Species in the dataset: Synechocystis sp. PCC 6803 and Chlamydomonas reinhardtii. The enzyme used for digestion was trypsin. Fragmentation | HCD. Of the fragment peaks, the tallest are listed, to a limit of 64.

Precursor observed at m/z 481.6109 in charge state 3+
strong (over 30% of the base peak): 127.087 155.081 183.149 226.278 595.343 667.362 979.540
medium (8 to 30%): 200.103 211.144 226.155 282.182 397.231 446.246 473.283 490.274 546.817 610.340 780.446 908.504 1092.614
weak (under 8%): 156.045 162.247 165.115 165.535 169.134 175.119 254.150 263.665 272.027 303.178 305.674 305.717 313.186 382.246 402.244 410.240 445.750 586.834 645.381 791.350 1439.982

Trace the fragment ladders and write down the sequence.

Precursor (3+) at m/z 481.6109: neutral mass 1441.811 Da.

Stepping through the y ions from the C-terminus, beginning from water plus a proton (19.018):
y1 175.119: +156.101 = R
y2 303.178: +128.059 = Q
y3 402.244: +99.066 = V
y4 473.283: +71.039 = A
y5 610.340: +137.057 = H
y6 667.362: +57.022 = G
y7 780.446: +113.084 = L/I
y8 908.504: +128.058 = Q
y9 979.540: +71.036 = A
Gap between the last y ion and the whole peptide (MH+): 463.28 = an unassigned stretch

The b ions, taken from the N-terminus, build up from a proton (1.007):
b2 155.081: +154.074 = a mass that would fit G + P
b3 254.150: +99.069 = V

Between the cleavages of b 254.150 and y 979.540, by the precursor mass: 210.14 = a mass that would fit L/I + P

These steps get as far as (154.074 Da)V(210.14 Da)AQLGHAVQR, leaving the gaps open. L = Leu or Ile.

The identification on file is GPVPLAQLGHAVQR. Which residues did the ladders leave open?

GP weighs 154.074, for the gap of 154.074.
PL weighs 210.137, for the gap of 210.14.
Peptide mass: 1441.815 Da (calculated).

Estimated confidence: 0.99
Fragment annotation:
155.081: b2
127.087: a2
667.362: y6
595.343: y11 2+
183.149: internal PL-CO
979.540: y9
490.274: y9 2+
780.446: y7
211.144: internal PL
908.504: y8
546.817: y10 2+
397.231: y11 3+
226.155: a3
473.283: y4
446.246: y8-NH3 2+
282.182: internal PLA
200.103: internal AQ
610.340: y5
175.119: y1
303.178: y2
410.240: internal PLAQ
402.244: y3
254.150: b3
313.186: internal LAQ
586.834: y11-NH3 2+
305.674: y5 2+